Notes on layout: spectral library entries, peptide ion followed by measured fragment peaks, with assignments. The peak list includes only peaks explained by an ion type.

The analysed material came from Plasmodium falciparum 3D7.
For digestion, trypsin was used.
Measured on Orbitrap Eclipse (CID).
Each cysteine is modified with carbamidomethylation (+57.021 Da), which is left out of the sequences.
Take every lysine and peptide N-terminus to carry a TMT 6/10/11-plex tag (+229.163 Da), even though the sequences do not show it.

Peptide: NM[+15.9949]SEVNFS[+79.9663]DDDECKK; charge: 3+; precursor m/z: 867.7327
(1482.608 24) b11-H3PO4 13C
(1481.608 21) b11-H3PO4
(1367.583 20) b10-H3PO4 13C
(1366.581 19) b10-H3PO4
(1251.551 23) b9-H3PO4
(1136.525 13) b8-H3PO4
(920.436 11) b6
(899.450 25) y11-H3PO4^2+ 13C
(898.945 14) y11-H3PO4^2+
(849.414 14) y10-H3PO4^2+
(846.401 60) parent-CH4SO^3+
(806.391 12) b5
(792.395 17) y9-H3PO4^2+
(707.325 16) b4
(684.348 26) y7^2+
(626.835 79) y6^2+
(569.322 90) y5^2+
(511.808 100) y4^2+
(502.802 15) y4-H2O^2+
(447.286 20) y3^2+
(376.276 18) y1
Confidence in the match: 0.99

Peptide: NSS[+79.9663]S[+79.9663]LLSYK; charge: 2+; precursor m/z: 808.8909
(1223.497 29) b8-H2O
(1060.433 29) b7-H2O
(1019.539 17) y6
(991.411 68) b6
(974.385 7) b6-NH3
(963.419 6) a6
(921.562 29) y6-H3PO4
(893.435 14) b6-H3PO4
(852.540 30) y5
(799.887 32) parent-H2O^2+
(780.351 54) b5-H3PO4
(739.456 53) y4
(667.266 7) b4-H3PO4
(626.372 100) y3
(608.361 10) y3-H2O
(539.340 45) y2
(500.267 33) b3-H3PO4
(431.246 6) b2
(376.276 46) y1
(344.213 14) b1
Confidence in the match: 0.98

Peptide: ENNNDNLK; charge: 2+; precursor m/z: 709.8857
(1060.557 14) y7
(1043.505 17) b7
(1015.499 2) a7
(946.514 5) y6
(930.411 8) b6
(929.489 3) y6-NH3
(832.473 6) y5
(816.369 53) b5
(799.345 3) b5-NH3
(718.431 3) y4
(701.373 100) parent-NH3^2+
(700.881 20) parent-H2O^2+
(603.403 50) y3
(587.300 4) b3
(586.376 2) y3-NH3
(489.360 4) y2
(473.257 3) b2
(376.276 20) y1
(359.213 6) b1
(331.218 4) a1
(230.170 7) tag ion
Confidence in the match: 0.99

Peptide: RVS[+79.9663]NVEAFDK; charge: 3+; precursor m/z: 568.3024
(1052.566 6) y7 13C
(1051.563 5) y7
(967.554 4) b7-H3PO4
(937.520 7) y6
(896.516 5) b6-H3PO4
(838.452 55) y5
(820.442 11) y5-H2O
(709.409 100) y4
(664.818 23) b9^2+ 13C
(664.317 14) b9^2+
(638.372 68) y3
(615.329 27) b9-H3PO4^2+
(606.806 13) b8^2+
(558.316 12) b8-H3PO4^2+ 13C
(557.815 10) b8-H3PO4^2+
(554.362 6) b3-H3PO4
(524.758 6) b7-NH3^2+
(497.750 96) b6^2+
(491.303 59) y2
(489.240 5) b6-NH3^2+
(484.281 47) b7-H3PO4^2+
(448.762 56) b6-H3PO4^2+
(433.229 57) b5^2+
(386.272 3) b1
(384.240 15) b5-H3PO4^2+
(383.695 5) b4^2+
(376.276 59) y1
(334.706 28) b4-H3PO4^2+
(326.673 3) b3^2+
(277.684 15) b3-H3PO4^2+
(230.170 11) tag ion
(193.639 4) b1^2+
Confidence in the match: 0.99

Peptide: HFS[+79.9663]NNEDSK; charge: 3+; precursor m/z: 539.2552
(821.418 3) y5
(811.404 3) b5-H3PO4
(707.377 17) y4
(697.362 5) b4-H3PO4
(689.366 16) y4-H2O
(625.268 2) y8^2+
(620.745 6) b8^2+
(611.740 5) b8-H2O^2+
(583.319 3) b3-H3PO4
(578.335 100) y3
(577.229 35) b7^2+
(576.280 5) y8-H3PO4^2+
(571.757 9) b8-H3PO4^2+
(568.716 11) b7-NH3^2+
(560.324 14) y3-H2O
(528.240 47) b7-H3PO4^2+
(519.718 74) b6^2+
(514.298 6) b2
(511.205 6) b6-NH3^2+
(510.712 2) b6-H2O^2+
(470.727 85) b6-H3PO4^2+
(468.235 2) y6^2+
(463.308 68) y2
(455.195 21) b5^2+
(445.297 4) y2-H2O
(411.214 3) y5^2+
(406.206 24) b5-H3PO4^2+
(376.276 29) y1
(367.229 10) b1
(349.185 9) b4-H3PO4^2+
(230.170 3) tag ion
Confidence in the match: 0.99

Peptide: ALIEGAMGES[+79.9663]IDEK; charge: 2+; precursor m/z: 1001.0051
(1602.828 19) y13-H3PO4
(1496.693 37) b12
(1489.745 30) y12-H3PO4
(1456.626 10) y11-H2O
(1398.716 100) b12-H3PO4
(1376.659 57) y11-H3PO4
(1345.594 26) y10
(1283.689 25) b11-H3PO4
(1247.616 87) y10-H3PO4
(1217.534 13) y8
(1190.595 20) y9-H3PO4
(1170.605 26) b10-H3PO4
(1119.558 50) y8-H3PO4
(1101.582 42) b9
(1086.493 19) y7
(988.517 62) y7-H3PO4
(972.541 19) b8
(931.494 15) y6-H3PO4
(915.518 63) b7
(900.428 10) y5
(802.452 28) y5-H3PO4
(784.478 59) b6
(756.482 9) a6
(733.430 20) y4
(713.441 25) b5
(656.419 79) b4
(620.346 22) y3
(527.376 38) b3
(505.319 89) y2
(499.381 8) a3
(487.308 12) y2-H2O
(414.292 37) b2
(376.276 24) y1
(301.207 11) b1
Confidence in the match: 0.99